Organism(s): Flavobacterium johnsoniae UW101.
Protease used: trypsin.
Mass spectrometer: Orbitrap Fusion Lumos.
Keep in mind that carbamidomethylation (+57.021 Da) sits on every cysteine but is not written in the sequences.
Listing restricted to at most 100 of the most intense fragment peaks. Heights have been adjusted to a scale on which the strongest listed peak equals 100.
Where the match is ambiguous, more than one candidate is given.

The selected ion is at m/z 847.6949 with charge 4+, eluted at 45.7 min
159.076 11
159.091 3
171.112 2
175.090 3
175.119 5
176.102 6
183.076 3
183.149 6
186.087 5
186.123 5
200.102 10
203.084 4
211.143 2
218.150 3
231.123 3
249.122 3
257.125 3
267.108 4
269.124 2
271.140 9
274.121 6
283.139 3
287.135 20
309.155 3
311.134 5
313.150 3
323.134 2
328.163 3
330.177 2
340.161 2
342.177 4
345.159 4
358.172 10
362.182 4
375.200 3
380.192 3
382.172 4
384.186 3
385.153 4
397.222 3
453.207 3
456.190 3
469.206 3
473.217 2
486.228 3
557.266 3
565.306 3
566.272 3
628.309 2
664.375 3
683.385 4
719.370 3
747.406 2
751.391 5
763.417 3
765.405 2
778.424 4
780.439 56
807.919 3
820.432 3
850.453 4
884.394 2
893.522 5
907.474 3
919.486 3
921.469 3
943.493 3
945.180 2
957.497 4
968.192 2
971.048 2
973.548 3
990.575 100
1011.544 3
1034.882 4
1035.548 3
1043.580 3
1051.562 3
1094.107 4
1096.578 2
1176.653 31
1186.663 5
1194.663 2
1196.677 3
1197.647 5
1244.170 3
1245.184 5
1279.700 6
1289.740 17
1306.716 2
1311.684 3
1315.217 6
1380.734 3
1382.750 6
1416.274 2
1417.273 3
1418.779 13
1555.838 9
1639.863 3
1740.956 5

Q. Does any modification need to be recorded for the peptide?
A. None to report.

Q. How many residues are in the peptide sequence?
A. 31 residues.

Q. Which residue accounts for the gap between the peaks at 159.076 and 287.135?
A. The residue mass of glutamine (Q) is 128.059, which matches the gap of 128.059.

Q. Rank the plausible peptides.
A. TGQAQAAMAADGKTFVVGKHELWPIPTFFIR (prob. 0.99)

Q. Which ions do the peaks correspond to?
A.
* 990.575 = y8
* 780.439 = y6
* 1176.653 = y9
* 287.135 = b3
* 1289.740 = y10
* 1418.779 = y11
* 159.076 = b2
* 358.172 = b4
* 200.102 = int(QA)
* 271.140 = int(AQA)
* 1555.838 = y12
* 183.149 = int(PI-CO)
* 1279.700 = y22²⁺
* 274.121 = int(AAM)
* 1315.217 = y23²⁺
* 186.123 = int(GK)
* 893.522 = y7
* 186.087 = int(GQ)
* 1186.663 = y20²⁺
* 175.119 = y1
* 1740.956 = y14
* 267.108 = int(HE)
* 1094.107 = y18²⁺
* 203.084 = int(AM)
* 342.177 = int(AQAA)
* 345.159 = int(AAMA)
* 362.182 = int(HEL-H2O)
* 683.385 = y5
* 778.424 = y12²⁺
* 159.091 = Imm-W
* 1043.580 = y17²⁺
* 1380.734 = y24²⁺
* 469.206 = b5-NH3
* 565.306 = y4-NH3
* 566.272 = int(HELW)
* 397.222 = int(LWP)
* 328.163 = int(QAQ)
* 380.192 = int(HEL)
* 763.417 = y6-NH3
* 1244.170 = y21²⁺
* 557.266 = b6
* 175.090 = int(AM-CO)
* 486.228 = b5
* 973.548 = y8-NH3
* 249.122 = int(TF)
* 257.125 = int(GQA)
* 340.161 = b4-H2O
* 628.309 = b7
* 968.192 = y26³⁺
* 269.124 = b3-H2O
* 330.177 = a4
* 211.143 = int(PI)
* 884.394 = b10-NH3

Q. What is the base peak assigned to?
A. The peak at m/z 990.575 is assigned to y8, which represents the last 8 residues (PIPTFFIR), charge 1+.

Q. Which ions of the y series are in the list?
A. y1, y5, y6, y7, y8, y9, y10, y11, y12, y14, y17, y18, y20, y21, y22, y23, y24 and y26.